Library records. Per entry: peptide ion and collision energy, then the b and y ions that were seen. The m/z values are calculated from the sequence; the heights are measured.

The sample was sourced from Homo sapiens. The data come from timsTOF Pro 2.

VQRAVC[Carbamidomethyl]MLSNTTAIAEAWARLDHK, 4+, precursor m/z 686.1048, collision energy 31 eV
228.134 3 b2
228.140 5 b4^2
277.674 7 b5^2
284.172 26 y2
357.689 25 b6^2
370.214 3 y6^2
384.235 3 b3
399.199 5 y3
423.210 35 b7^2
455.272 11 b4
463.254 6 y7^2
479.752 33 b8^2
498.772 3 y8^2
512.283 2 y4
523.268 19 b9^2
554.341 27 b5
563.294 9 y9^2
580.289 8 b10^2
598.812 22 y10^2
630.813 27 b11^2
655.354 28 y11^2
668.384 8 y5
681.337 4 b12^2
690.873 40 y12^2
714.372 35 b6
716.855 2 b13^2
739.421 3 y6
741.397 62 y13^2
773.397 3 b14^2
791.920 38 y14^2
808.916 4 b15^2
845.412 62 b7
848.942 40 y15^2
873.437 1 b16^2
892.458 100 y16^2
908.956 1 b17^2
925.500 5 y7
949.000 19 y17^2
958.496 28 b8
996.537 8 y8
1014.520 12 y18^2
1045.528 13 b9
1094.536 6 y19^2
1115.565 1 b20^2
1125.580 5 y9
1144.070 1 y20^2
1159.571 6 b10
1179.588 1 y21^2
1196.617 8 y10
1229.620 1 b22^2
1260.619 3 b11
1309.701 2 y11
1321.668 1 y23^2
1361.666 2 b12
1380.738 3 y12
1432.703 2 b13
1481.786 1 y13
1545.788 1 b14

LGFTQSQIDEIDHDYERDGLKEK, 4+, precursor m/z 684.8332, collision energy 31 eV
276.155 58 y2
419.229 79 b4
574.356 30 y5
695.341 98 y11^2
752.855 62 y12^2
762.378 17 b7
931.432 35 y15^2
987.974 57 y16^2
1095.519 40 y18^2
1159.548 100 y19^2

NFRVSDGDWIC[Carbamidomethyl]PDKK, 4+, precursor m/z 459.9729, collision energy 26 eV
275.208 36 y2
380.705 71 y6^2
390.235 52 y3
487.287 100 y4
531.258 47 y8^2
604.320 33 b5
617.282 53 y10^2
647.318 15 y5
660.798 25 y11^2
719.347 28 b6
760.402 46 y6
776.369 29 b7
891.396 27 b8
946.482 32 y7
1061.508 24 y8
1077.475 35 b9

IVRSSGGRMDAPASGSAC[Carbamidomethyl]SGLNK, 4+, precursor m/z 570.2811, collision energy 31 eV
272.166 41 b5^2
374.240 54 y3
431.261 44 y4
490.727 100 y10^2
518.293 100 y5
530.272 70 b10^2
565.790 71 b11^2
649.835 71 b13^2
678.324 37 y6
693.351 88 b14^2
721.862 64 b15^2
749.361 48 y7
765.378 54 b16^2
800.897 59 b17^2
836.393 30 y8

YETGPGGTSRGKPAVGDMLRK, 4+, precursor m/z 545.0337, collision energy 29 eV
293.113 81 b2
409.731 76 y7^2
416.298 93 y3
493.776 100 y9^2
547.338 18 y4
605.257 6 b6
662.365 55 y5
664.385 55 y12^2
707.901 91 y13^2
719.387 88 y6
758.381 41 b16^2
758.425 82 y14^2
786.936 84 y15^2
815.446 82 y16^2
818.455 49 y7
863.973 60 y17^2
889.492 54 y8
892.483 45 y18^2
986.545 17 y9

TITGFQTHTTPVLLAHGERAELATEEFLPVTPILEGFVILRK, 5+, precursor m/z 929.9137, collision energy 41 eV
373.208 53 b4
481.295 76 y8^2
529.382 57 y4
537.837 73 y9^2
628.450 51 y5
642.833 77 b12^2
642.906 100 y11^2
693.429 67 y12^2
775.519 47 y6
791.490 79 y14^2
832.540 42 y7
859.965 73 b16^2
921.566 72 y16^2
961.583 53 y8
986.088 89 y17^2
987.489 44 b9
1074.667 60 y9
1088.537 39 b10
1101.133 67 y19^2
1187.629 56 b22^2
1187.751 18 y10
1223.148 50 b23^2
1273.672 71 b24^2
1284.804 95 y11
1385.851 43 y12
1581.973 14 y14

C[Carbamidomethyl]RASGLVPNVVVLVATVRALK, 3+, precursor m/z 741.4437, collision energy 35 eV
478.243 46 b9^2
527.777 28 b10^2
535.358 100 y10^2
577.311 59 b11^2
586.404 48 y5
626.845 36 b12^2
645.314 29 b6
683.387 43 b13^2
687.451 34 y6
739.974 54 y14^2
744.382 75 b7
758.488 23 y7
768.440 74 b15^2
857.557 16 y8
953.596 7 y19^2
955.478 38 b9
970.641 40 y9
1038.609 34 b20^2
1054.546 14 b10
1069.709 38 y10
1168.778 32 y11
1252.683 21 b12

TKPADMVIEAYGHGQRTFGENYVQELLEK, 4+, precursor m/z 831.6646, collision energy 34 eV
230.150 100 b2
389.239 65 y3
493.255 48 b9^2
513.267 57 b5
568.303 40 y9^2
644.307 39 b6
743.376 40 b7
759.425 35 y6
858.493 40 y7
955.984 53 y16^2
985.502 23 b9
1024.513 37 y17^2
1053.024 52 y18^2
1134.556 54 y19^2
1135.599 48 y9
1170.074 41 y20^2
1234.596 44 y21^2
1291.138 30 y22^2
1340.672 90 y23^2
1499.224 36 y26^2

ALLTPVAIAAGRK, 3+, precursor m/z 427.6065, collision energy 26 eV
360.235 23 y3
431.272 34 y4
441.780 34 y9^2
492.303 41 y10^2
502.310 38 y5
595.381 16 b6
615.394 37 y6
686.431 100 y7
785.499 35 y8
882.552 35 y9
983.600 34 y10

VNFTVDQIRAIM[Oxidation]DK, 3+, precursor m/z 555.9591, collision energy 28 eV
214.119 44 b2
361.187 30 b3
409.175 30 y3
495.774 28 y8^2
553.287 48 y9^2
602.821 53 y10^2
629.351 53 b11^2
653.345 95 y11^2
726.879 100 y12^2
749.397 26 y6
760.382 31 b13^2
783.901 43 y13^2
990.540 33 y8
1105.567 30 y9
1305.683 32 y11

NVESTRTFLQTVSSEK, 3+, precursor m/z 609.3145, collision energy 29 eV
343.161 33 b3
450.219 45 y4
549.288 4 y5
648.351 31 y11^2
650.336 20 y6
687.342 58 b6
698.875 48 y12^2
742.391 29 y13^2
778.394 19 y7
806.912 100 y14^2
840.415 13 b15^2
856.447 34 y15^2
891.478 17 y8
935.458 34 b8
1048.542 19 b9

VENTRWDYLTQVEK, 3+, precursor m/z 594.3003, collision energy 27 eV
229.118 29 b2
302.669 6 y5^2
343.161 29 b3
375.224 34 y3
440.742 32 y7^2
532.743 25 b8^2
589.285 28 b9^2
600.310 9 b5
604.330 54 y5
639.809 29 b10^2
669.346 29 y10^2
717.414 16 y6
719.870 24 y11^2
776.891 100 y12^2
841.413 60 y13^2
880.477 16 y7
901.416 20 b7
995.504 30 y8
1064.480 2 b8
1177.564 18 b9
1406.670 5 b11

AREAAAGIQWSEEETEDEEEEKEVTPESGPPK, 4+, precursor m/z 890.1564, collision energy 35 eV
341.218 44 y3
356.187 13 y7^2
370.706 67 b8^2
398.240 39 y4
406.711 24 y8^2
428.225 26 b4
434.735 53 b9^2
485.272 26 y5
499.262 48 b5
527.775 78 b10^2
570.299 55 b6
571.291 54 b11^2
627.321 45 b7
635.812 60 b12^2
700.334 59 b13^2
711.367 42 y7
740.405 100 b8
764.855 25 b14^2
812.415 28 y8
815.379 58 b15^2
868.464 85 b9
900.413 35 y16^2
911.483 26 y9
937.414 41 b17^2
964.934 21 y17^2
1001.935 4 b18^2
1015.458 41 y18^2
1040.526 55 y10
1054.543 24 b10
1079.979 83 y19^2
1141.575 36 b11
1144.500 33 y20^2
1195.499 39 b21^2
1209.022 41 y21^2
1252.538 40 y22^2
1324.068 21 b23^2
1345.577 63 y23^2
1373.602 8 b24^2
1409.607 41 y24^2